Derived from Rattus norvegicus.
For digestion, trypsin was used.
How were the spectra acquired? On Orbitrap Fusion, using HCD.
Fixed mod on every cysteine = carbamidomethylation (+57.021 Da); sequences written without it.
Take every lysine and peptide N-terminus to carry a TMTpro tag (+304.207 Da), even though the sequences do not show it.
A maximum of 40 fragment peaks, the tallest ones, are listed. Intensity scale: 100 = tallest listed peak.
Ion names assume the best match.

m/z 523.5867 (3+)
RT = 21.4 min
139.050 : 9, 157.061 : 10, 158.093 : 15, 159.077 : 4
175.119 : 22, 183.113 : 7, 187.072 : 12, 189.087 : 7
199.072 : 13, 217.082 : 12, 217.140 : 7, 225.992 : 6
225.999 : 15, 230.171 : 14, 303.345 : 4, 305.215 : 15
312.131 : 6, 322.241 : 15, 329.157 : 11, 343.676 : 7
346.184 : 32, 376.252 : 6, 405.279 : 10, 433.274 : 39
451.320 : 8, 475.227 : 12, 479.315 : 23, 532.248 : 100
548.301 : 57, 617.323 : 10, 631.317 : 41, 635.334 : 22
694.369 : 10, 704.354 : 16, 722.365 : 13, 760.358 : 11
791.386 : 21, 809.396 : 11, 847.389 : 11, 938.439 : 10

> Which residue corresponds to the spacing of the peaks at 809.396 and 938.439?
Gap: 129.043 | Match: glutamate (E) | Residue mass: 129.043

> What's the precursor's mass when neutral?
1567.738 Da, the result of (m/z minus 1.00728) times 3.

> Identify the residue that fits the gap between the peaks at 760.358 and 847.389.
Observed 87.031, residue mass 87.032, matched to serine (S).

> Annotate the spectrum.
158.093 (y1-NH3), 159.077 (internal-GE-CO), 175.119 (y1), 187.072 (internal-GE), 189.087 (internal-SE-CO), 199.072 (internal-SE-H2O), 217.082 (internal-SE), 305.215 (cleaved tag), 329.157 (y3-NH3), 346.184 (y3), 405.279 (a1), 433.274 (b1), 475.227 (y4), 532.248 (y5), 548.301 (b2), 617.323 (b3-H2O), 631.317 (y6), 635.334 (b3), 694.369 (a4), 704.354 (b4-H2O), 722.365 (b4), 760.358 (y7), 791.386 (b5-H2O), 809.396 (b5), 847.389 (y8), 938.439 (b6)

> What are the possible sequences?
QDSSSEVGENGR, 99%

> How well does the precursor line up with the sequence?
Theoretical m/z = 523.5872, thus error = -1.0 ppm.